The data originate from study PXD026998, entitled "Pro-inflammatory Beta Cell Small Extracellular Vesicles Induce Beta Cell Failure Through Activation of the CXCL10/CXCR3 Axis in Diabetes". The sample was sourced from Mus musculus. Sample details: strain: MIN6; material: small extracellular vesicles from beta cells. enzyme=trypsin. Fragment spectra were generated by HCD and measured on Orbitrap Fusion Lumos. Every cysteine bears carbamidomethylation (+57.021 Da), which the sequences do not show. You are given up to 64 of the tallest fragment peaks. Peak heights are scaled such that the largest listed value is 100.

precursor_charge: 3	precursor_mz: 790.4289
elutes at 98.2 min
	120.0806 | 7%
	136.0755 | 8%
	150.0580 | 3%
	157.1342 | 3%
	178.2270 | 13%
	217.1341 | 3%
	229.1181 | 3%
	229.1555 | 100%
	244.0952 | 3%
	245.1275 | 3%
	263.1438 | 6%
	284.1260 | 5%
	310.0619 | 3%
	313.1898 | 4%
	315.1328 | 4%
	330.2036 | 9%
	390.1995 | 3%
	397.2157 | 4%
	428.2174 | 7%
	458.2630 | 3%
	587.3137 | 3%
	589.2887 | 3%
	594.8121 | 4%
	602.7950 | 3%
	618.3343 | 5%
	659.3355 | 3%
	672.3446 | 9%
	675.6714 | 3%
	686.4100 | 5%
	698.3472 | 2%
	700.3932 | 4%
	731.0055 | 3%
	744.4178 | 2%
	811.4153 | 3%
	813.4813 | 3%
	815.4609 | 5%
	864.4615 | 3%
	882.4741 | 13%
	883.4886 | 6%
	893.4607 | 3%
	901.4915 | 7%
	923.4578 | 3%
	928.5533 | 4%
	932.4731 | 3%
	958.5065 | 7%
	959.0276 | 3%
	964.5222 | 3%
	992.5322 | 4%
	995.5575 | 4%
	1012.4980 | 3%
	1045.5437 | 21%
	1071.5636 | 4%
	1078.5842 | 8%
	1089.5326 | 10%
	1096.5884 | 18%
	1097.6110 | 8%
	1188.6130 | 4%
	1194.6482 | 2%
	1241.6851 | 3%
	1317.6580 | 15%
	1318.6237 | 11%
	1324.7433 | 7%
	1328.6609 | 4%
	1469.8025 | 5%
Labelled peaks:
- 229.1555: y2
- 330.2036: y3
- 686.4100: y6
- 815.4609: y7
- 928.5533: y8
- 1324.7433: y12
- 744.4178: y13 2+
- 313.1898: b3
- 428.2174: b4
- 672.3446: b6
- 882.4741: b8
- 1045.5437: b9
- 1328.6609: b12
- 1469.8025: y13-H2O
- 864.4615: b8-H2O
- 157.1342: a2
- 229.1181: DI internal
- 244.0952: QD internal
- 284.1260: PGE internal
- 315.1328: AQD internal
- 458.2630: KDIT internal
- 618.3343: PFPLY internal
- 120.0806: imm F
- 136.0755: imm Y
Call: LAQDPFPLYPGELLEKDITPL, 99%
Modified residues: none; Neutral mass: 2368.265 Da